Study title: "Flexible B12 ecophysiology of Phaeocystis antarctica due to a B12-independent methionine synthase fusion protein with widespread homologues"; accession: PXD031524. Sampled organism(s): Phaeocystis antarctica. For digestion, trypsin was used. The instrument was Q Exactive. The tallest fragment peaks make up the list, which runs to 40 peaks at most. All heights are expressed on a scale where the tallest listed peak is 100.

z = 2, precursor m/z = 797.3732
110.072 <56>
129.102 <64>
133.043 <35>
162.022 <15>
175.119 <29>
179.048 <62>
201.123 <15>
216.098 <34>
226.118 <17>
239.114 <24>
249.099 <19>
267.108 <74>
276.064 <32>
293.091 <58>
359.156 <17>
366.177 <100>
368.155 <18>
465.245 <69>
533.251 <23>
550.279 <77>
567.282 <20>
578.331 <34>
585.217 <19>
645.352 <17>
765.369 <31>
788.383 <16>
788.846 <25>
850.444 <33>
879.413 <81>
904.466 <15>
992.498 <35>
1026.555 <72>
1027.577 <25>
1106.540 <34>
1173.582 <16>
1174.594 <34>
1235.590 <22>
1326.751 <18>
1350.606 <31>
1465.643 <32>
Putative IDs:
1. KDDENINSQPFMR (99%)
Modified residues: none; Monoisotopic mass: 1592.7253 Da; Protein match: Ribulose bisphosphate carboxylase large chain (rbcL, G9FID8); Residues: 205-217; Protein's organism: Phaeocystis antarctica; Observed mass: 1592.732 Da; Cleavage: one end was not made by the enzyme
Assignments: 175.119: y1 | 226.118: b2-H2O | 359.156: b3 | 533.251: y4-NH3 | 550.279: y4 | 585.217: b5-NH3 | 765.369: y6 | 788.846: parent-NH3^2 | 879.413: y7 | 992.498: y8 | 1106.540: y9 | 1235.590: y10 | 1350.606: y11 | 1465.643: y12